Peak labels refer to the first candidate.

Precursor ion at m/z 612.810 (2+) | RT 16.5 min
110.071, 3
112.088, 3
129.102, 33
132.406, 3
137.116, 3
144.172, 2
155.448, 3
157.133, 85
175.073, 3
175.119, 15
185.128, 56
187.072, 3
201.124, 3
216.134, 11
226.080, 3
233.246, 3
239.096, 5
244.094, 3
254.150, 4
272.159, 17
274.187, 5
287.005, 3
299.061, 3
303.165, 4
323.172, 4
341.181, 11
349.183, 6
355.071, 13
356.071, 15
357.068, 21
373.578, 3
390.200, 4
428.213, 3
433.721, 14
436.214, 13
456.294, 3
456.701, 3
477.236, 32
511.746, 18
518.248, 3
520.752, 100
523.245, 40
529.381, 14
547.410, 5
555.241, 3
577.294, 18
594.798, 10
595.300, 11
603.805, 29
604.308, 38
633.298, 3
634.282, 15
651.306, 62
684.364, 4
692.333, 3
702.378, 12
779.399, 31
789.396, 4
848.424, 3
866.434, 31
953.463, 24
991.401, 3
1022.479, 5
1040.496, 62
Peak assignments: 112.088 is Imm-R-17; 157.133 is a2; 175.073 is int(SS); 175.119 is y1; 185.128 is b2; 201.124 is int(LS); 216.134 is int(SK); 254.150 is b3-18; 272.159 is b3; 303.165 is int(SSK); 341.181 is b4-18; 349.183 is y3; 390.200 is y7^2; 428.213 is b5-18; 433.721 is y8^2; 436.214 is y4; 477.236 is y9^2; 511.746 is y10-18^2; 520.752 is y10^2; 523.245 is y5; 577.294 is y11^2; 603.805 is precursor-18^2; 604.308 is precursor-18^2 M+1; 633.298 is y6-18; 634.282 is y6-17; 651.306 is y6; 684.364 is b7-18; 702.378 is b7; 779.399 is y7; 848.424 is y8-18; 866.434 is y8; 953.463 is y9; 1022.479 is y10-18; 1040.496 is y10
ID: ALSSSKQSSSSR
Confidence: 99%
Mods: none
Elemental formula: C47H85N17O21
Intensity explained: 80%
Bonds covered: 10 of 11
Species: Homo sapiens
Residues whose order the peaks leave open: none

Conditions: The origin of the sample is Homo sapiens. Recorded for this sample: material: prostate tissue, FFPE radical prostatectomy; method: Super-SILAC spike-in standard, Q Exactive; extract: whole cell protein extract, FASP digest, SAX fractionation. Digested with trypsin. Fragmentation mode: HCD.